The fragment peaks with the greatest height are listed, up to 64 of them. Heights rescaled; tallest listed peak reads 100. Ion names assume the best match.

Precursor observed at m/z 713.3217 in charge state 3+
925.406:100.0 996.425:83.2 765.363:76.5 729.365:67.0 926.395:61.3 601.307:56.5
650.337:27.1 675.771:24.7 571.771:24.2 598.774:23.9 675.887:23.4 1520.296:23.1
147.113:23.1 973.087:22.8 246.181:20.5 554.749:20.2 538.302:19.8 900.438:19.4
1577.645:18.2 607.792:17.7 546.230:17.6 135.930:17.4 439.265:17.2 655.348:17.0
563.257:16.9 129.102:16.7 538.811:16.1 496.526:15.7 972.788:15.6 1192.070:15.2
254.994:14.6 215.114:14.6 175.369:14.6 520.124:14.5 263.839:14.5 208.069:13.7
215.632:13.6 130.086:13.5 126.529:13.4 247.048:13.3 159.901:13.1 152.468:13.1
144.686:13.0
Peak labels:
m/z 129.102: y(1)-H2O
m/z 130.086: y(1)-NH3
m/z 147.113: y(1)
m/z 246.181: y(2)
m/z 563.257: b(12)-NH3++
m/z 571.771: b(12)++
m/z 598.774: b(13)-NH3++
m/z 601.307: b(7)
m/z 650.337: y(6)
m/z 729.365: b(8)
m/z 765.363: y(7)
m/z 900.438: b(10)
m/z 996.425: y(9)
Peptide candidates: {"SRAAGSAQGNNQAC[+57.0215]N[+0.9840]STSEVK": "fairly confident, 90%"}
Modifications: carbamidomethylation on C14 and deamidation on N15
Theoretical neutral mass: 2136.9454 Da
Bonds covered: 8 of 20
Source protein: Cingulin-like protein 1 (CGNL1, Q0VF96)
Species: Homo sapiens
Neutral mass: 2136.943 Da
Order not fixed by the main ion series: S1-A7, G9-N10, N11-Q12, A13-C14, S16-E19

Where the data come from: Sample source (organism): Homo sapiens. Conditions of this sample: method: Q Exactive, LC-MS/MS. The protein sample was treated with trypsin for digestion. Dissociation method: HCD.